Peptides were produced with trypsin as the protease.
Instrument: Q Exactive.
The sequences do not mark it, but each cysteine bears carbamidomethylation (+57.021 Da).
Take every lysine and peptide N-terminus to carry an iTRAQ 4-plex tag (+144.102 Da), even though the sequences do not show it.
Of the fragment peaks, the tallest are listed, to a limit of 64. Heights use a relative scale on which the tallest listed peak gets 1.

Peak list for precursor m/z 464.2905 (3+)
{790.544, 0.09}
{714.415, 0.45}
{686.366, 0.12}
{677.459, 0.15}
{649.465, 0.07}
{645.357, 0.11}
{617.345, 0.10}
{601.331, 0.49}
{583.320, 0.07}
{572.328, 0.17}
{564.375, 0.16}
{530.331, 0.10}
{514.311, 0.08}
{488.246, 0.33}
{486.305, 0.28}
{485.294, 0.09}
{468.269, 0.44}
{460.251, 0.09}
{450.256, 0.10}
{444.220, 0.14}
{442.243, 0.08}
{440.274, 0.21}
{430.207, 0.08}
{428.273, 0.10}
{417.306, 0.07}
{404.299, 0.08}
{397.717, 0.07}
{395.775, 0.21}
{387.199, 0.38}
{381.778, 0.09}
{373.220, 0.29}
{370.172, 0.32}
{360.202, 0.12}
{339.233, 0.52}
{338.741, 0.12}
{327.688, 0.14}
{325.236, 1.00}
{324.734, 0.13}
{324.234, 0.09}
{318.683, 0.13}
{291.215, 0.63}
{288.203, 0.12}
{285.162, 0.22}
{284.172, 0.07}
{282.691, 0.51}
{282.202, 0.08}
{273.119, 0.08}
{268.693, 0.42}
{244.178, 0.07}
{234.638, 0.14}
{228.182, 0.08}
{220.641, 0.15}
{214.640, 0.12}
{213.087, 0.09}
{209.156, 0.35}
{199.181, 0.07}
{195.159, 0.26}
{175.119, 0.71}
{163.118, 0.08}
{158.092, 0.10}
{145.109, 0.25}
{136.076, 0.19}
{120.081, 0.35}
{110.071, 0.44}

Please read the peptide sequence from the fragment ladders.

For the precursor at m/z 464.2905 in charge state 3+, the neutral mass is 1389.850 Da.

Here is the y series, read from the C-terminus and starting from water plus a proton (19.018):
y1 175.119: +156.101 = R
y3 387.199: +212.080 = possibly D + P (order not shown)
y4 488.246: +101.047 = T
y5 601.331: +113.085 = L/I
y6 714.415: +113.084 = L/I
End of the y ladder to MH+: 676.44 = a stretch of undetermined residues

b ions: N-terminus first, starting mass one proton (1.007):
b1 417.306: +416.299 = K(+144.10) with the terminal +144.10
b2 564.375: +147.069 = F
b3 677.459: +113.084 = L/I
b4 790.544: +113.085 = L/I

Sequence with mass gaps: KFLLLT[gap 212.080]R. L = Leu or Ile.

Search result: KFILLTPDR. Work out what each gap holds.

The gap of 212.080 is PD, calculated 212.080.
Its calculated mass is 1389.859 Da, and the precursor gives 1389.850.

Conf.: fairly confident, 90%
Identified fragments:
y1: 175.119
y3: 387.199
y4: 488.246
y5: 601.331
y6: 714.415
b1: 417.306
b1 2+: 209.156
b2: 564.375
b2 2+: 282.691
b3: 677.459
b3 2+: 339.233
b4: 790.544
b4 2+: 395.775
y1-NH3: 158.092
y2-NH3: 273.119
y3-NH3: 370.172
y5-H2O: 583.320
a3: 649.465
internal PD: 213.087
imm. F: 120.081
cleaved tag: 145.109